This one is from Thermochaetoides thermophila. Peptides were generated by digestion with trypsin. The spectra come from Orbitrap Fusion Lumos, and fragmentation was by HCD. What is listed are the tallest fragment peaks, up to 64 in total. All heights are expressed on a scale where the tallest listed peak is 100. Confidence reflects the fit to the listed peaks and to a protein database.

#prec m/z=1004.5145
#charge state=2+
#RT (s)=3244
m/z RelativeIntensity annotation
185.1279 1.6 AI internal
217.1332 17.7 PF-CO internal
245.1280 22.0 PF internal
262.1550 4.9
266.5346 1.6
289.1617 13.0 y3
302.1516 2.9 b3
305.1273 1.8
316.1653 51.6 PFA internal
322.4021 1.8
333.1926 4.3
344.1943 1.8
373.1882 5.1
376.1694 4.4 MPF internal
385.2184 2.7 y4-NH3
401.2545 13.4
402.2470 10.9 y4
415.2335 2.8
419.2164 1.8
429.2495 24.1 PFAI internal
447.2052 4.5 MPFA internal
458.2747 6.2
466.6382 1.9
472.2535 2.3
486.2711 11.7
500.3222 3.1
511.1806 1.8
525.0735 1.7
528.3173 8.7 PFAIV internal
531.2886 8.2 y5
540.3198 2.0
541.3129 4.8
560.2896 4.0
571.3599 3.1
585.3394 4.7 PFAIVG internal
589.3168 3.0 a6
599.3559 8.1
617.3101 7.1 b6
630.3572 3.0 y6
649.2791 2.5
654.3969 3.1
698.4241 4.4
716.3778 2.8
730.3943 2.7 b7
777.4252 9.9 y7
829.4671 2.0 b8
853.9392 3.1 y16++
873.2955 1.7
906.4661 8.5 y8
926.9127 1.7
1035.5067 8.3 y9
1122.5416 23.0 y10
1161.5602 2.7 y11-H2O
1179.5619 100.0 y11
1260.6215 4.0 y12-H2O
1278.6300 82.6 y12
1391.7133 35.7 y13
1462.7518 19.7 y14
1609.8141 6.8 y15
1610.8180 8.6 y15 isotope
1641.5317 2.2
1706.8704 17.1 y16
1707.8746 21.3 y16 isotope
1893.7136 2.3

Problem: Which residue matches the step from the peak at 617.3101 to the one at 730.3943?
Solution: Here the gap is 113.0842, a match for leucine or isoleucine (L/I) with its residue mass of 113.0841.

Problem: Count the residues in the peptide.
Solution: The peptide is 19 residues long.

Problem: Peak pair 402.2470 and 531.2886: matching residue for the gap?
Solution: The residue mass of glutamate (E) is 129.0426, which matches the gap of 129.0416.

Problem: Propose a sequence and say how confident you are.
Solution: GLMPFAIVGSEEFVEIGGR
Est. probability: 99%
Runners-up: none

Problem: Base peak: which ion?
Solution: The ion y11 accounts for m/z 1179.5619: the last 11 residues (GSEEFVEIGGR), charge 1+.

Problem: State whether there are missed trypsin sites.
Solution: There are none.

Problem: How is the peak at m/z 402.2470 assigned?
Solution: m/z 402.2470 = y4; the last 4 residues (IGGR), charge 1+.